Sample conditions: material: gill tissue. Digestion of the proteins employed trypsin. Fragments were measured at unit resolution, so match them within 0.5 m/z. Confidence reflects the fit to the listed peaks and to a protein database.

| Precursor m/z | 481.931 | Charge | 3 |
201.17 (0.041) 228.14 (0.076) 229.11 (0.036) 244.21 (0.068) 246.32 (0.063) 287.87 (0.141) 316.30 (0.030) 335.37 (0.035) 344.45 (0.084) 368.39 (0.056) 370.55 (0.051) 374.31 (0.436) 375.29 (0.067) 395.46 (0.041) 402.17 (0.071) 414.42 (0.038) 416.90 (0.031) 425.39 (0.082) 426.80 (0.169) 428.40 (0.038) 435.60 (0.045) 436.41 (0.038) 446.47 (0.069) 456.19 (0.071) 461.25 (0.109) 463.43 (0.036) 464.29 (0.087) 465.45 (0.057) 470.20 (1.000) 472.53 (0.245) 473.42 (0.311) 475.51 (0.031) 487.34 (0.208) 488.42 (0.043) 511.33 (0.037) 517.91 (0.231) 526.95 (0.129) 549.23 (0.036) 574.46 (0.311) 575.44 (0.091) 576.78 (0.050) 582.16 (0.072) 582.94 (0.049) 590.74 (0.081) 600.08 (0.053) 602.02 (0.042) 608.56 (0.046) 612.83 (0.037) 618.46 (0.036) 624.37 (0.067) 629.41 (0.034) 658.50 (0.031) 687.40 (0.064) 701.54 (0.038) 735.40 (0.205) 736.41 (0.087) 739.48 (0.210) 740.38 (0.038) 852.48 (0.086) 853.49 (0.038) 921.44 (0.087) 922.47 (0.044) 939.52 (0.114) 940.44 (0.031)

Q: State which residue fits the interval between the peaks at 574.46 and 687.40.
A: Gap 112.94: leucine or isoleucine (L/I), residue mass 113.08.

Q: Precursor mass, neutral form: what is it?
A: M = (m/z − 1.00728) × 3 = 1442.771 Da.

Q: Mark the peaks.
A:
y2	246.32
y3	374.31
y4	487.34
y5	574.46
y5 2+	287.87
y6	687.40
y6 2+	344.45
y11 2+	629.41
b11 2+	600.08
b5-H2O	511.33
b7-H2O	739.48
b8-H2O	852.48
b8-H2O 2+	426.80
b9-H2O	939.52
b10-H2O 2+	526.95
b9-H2O 2+ or y4-NH3	470.20
y3 13C	375.29
y4 13C	488.42
y5 13C	575.44
b7-H2O 13C	740.38
b8-H2O 13C	853.49
b9-H2O 13C	940.44

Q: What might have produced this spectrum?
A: {"EGDKVIDLSIQAR": "99%"}

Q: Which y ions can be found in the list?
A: y2, y3, y4, y5, y6 and y11.

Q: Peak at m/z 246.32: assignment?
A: m/z 246.32 is identified as y2, representing the last 2 residues (AR), charge 1+.